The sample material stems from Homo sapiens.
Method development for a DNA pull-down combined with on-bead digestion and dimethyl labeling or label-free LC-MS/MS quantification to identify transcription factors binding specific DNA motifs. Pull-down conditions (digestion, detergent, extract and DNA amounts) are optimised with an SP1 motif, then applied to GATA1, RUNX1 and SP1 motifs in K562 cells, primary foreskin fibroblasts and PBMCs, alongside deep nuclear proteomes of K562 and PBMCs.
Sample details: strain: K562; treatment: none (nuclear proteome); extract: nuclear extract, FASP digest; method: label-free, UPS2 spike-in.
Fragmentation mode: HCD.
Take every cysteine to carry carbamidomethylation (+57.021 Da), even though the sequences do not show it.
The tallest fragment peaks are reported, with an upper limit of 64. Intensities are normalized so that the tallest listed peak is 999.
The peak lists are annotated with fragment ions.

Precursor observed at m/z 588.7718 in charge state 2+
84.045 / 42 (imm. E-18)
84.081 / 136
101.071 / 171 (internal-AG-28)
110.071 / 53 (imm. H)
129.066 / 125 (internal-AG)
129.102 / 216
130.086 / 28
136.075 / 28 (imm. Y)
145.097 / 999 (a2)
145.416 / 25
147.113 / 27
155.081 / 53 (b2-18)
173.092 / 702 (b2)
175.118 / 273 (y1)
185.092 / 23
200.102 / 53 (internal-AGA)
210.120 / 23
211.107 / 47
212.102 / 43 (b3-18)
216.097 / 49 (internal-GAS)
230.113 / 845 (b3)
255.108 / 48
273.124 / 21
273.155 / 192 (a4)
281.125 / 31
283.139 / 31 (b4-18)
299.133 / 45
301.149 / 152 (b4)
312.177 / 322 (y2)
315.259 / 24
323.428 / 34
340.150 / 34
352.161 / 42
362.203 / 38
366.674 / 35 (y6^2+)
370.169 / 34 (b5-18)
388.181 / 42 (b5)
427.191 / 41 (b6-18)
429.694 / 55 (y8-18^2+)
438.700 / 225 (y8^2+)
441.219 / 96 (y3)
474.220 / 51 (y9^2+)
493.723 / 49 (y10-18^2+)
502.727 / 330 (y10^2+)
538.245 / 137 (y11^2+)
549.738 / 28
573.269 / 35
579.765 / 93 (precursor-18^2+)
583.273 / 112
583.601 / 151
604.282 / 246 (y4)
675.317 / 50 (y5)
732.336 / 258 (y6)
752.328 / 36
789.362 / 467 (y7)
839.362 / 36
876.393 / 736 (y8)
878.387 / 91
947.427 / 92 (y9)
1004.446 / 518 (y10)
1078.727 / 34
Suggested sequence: TAGASGGAYEHR (prob. 99%)
PTMs: none; Intensity explained: 85%; Species: Homo sapiens; Observed mass: 1175.529 Da; Order not shown by the fragments: none